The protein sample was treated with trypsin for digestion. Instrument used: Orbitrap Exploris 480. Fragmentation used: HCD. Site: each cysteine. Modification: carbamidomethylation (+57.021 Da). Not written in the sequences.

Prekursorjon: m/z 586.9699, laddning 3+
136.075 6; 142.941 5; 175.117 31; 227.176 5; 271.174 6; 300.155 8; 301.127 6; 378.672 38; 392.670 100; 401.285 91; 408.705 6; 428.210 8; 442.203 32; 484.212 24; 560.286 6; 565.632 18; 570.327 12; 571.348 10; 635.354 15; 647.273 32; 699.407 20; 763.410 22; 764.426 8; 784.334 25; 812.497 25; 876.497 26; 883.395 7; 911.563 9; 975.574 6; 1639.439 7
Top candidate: DRPDYHVIQTVM[+15.9949]LR
P(correct): 99%
Molecular formula: C76H123N23O23S
Precursor error: -0.2 ppm
Backbone bonds with an ion: 7 of 13
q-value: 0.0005
Observed mass: 1757.888 Da
Stretches of unproven order: D1-D4, T10-L13
Identified fragments: 136.075 immonium Y, 175.117 y1, 271.174 y2-NH3, 301.127 int(YH), 392.670 b6 2+, 442.203 b7 2+, 484.212 b4, 565.632 precursor-CH4SO 3+, 635.354 y5, 647.273 b5, 699.407 y6-CH4SO, 763.410 y6, 784.334 b6, 812.497 y7-CH4SO, 876.497 y7, 883.395 b7, 911.563 y8-CH4SO, 975.574 y8